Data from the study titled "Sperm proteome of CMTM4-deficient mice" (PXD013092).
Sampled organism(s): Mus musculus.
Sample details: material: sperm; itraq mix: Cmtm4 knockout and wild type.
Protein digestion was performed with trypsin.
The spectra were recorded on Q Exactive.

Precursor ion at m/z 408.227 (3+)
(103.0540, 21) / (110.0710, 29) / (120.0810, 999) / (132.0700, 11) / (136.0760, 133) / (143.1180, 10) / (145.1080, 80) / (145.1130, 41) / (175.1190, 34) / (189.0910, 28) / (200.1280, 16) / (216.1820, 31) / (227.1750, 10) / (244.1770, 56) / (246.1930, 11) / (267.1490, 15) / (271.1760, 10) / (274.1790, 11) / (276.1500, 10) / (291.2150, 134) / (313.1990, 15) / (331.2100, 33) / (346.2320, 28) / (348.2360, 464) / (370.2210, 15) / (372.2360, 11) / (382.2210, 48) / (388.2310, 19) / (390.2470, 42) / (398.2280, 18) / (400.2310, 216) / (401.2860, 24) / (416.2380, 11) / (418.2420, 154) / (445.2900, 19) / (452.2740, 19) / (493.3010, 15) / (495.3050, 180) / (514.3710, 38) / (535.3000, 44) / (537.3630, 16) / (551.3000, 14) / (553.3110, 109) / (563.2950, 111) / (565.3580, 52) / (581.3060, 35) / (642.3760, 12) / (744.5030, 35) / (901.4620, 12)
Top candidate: (itraq4)-VSSYFFGK(itraq4) 99%
Matched intensity: 80%; Cleavages seen: 7 of 7; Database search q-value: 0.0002; Neutral mass: 1221.659 Da; Order taken from the database: none
Matched peaks:
(103.0540, 21) "n/a" / (110.0710, 29) "n/a" / (120.0810, 999) "immonium F" / (132.0700, 11) "n/a" / (136.0760, 133) "immonium Y" / (143.1180, 10) "n/a" / (145.1080, 80) "cleaved tag" / (145.1130, 41) "n/a" / (175.1190, 34) "n/a" / (189.0910, 28) "n/a" / (200.1280, 16) "n/a" / (216.1820, 31) "a_1" / (227.1750, 10) "n/a" / (244.1770, 56) "b_1" / (246.1930, 11) "n/a" / (267.1490, 15) "n/a" / (271.1760, 10) "n/a" / (274.1790, 11) "n/a" / (276.1500, 10) "n/a" / (291.2150, 134) "y_1" / (313.1990, 15) "b_2-18" / (331.2100, 33) "b_2" / (346.2320, 28) "n/a" / (348.2360, 464) "y_2" / (370.2210, 15) "n/a" / (372.2360, 11) "n/a" / (382.2210, 48) "n/a" / (388.2310, 19) "n/a" / (390.2470, 42) "a_3" / (398.2280, 18) "n/a" / (400.2310, 216) "b_3-18" / (401.2860, 24) "n/a" / (416.2380, 11) "n/a" / (418.2420, 154) "b_3" / (445.2900, 19) "n/a" / (452.2740, 19) "n/a" / (493.3010, 15) "n/a" / (495.3050, 180) "y_3" / (514.3710, 38) "n/a" / (535.3000, 44) "n/a" / (537.3630, 16) "n/a" / (551.3000, 14) "n/a" / (553.3110, 109) "a_4" / (563.2950, 111) "b_4-18" / (565.3580, 52) "n/a" / (581.3060, 35) "b_4" / (642.3760, 12) "y_4" / (744.5030, 35) "n/a" / (901.4620, 12) "n/a"